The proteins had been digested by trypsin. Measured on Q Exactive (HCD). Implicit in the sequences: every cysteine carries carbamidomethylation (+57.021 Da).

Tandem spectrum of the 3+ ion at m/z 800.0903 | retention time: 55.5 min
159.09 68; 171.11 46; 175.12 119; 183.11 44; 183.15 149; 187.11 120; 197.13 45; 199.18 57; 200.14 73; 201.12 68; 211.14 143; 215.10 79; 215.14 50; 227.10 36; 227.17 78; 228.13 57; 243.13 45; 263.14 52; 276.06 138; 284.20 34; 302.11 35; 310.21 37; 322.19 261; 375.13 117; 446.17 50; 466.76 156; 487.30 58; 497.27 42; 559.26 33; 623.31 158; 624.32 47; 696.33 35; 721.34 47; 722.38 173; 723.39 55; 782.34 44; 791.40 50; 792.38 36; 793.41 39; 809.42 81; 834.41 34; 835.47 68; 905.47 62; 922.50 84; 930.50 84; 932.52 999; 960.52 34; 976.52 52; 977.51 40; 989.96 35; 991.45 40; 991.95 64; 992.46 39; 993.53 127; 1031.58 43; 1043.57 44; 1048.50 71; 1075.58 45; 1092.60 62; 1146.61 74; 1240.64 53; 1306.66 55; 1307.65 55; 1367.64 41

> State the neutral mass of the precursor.
2397.249 Da, i.e. (m/z − 1.00728) × 3.

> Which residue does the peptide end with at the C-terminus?
Residue: arginine (R).

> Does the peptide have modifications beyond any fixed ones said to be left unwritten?
No modifications to list.

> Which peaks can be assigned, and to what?
175.12 is y(1) +R, 322.19 is y(2) +F, 623.31 is y(5) +SVD, 722.38 is y(6) +V, 835.47 is y(7) +L, 932.52 is y(8) +P, 466.76 is y(8)(2+), 1031.58 is y(9) +V, 1146.61 is y(10) +D, 696.33 is b(8), 809.42 is b(9) +I, 922.50 is b(10) +L, 993.53 is b(11) +A, 1092.60 is b(12) +V, 1367.64 is b(14) +CD, 791.40 is b(9)-18, 792.38 is b(9)-17, 905.47 is b(10)-17, 976.52 is b(11)-17, 1075.58 is b(12)-17, 171.11 is GI internal, 183.15 is PL-28 internal, 187.11 is VS internal, 197.13 is VP internal, 199.18 is IL-28 internal, 200.14 is LN-28 internal, 211.14 is PL internal, 215.10 is DV internal, 227.17 is IL internal, 228.13 is LN internal, 276.06 is CD internal, 284.20 is GIL internal, 310.21 is VPL internal, 375.13 is VCD internal, 446.17 is AVCD internal

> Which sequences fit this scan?
* AADGPLNGILAVCDVPLVSVDFR	90%

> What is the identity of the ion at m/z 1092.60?
m/z 1092.60 corresponds to b(12), i.e. the first 12 residues (AADGPLNGILAV), charge 1+.

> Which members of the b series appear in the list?
b8, b9, b10, b11, b12 and b14.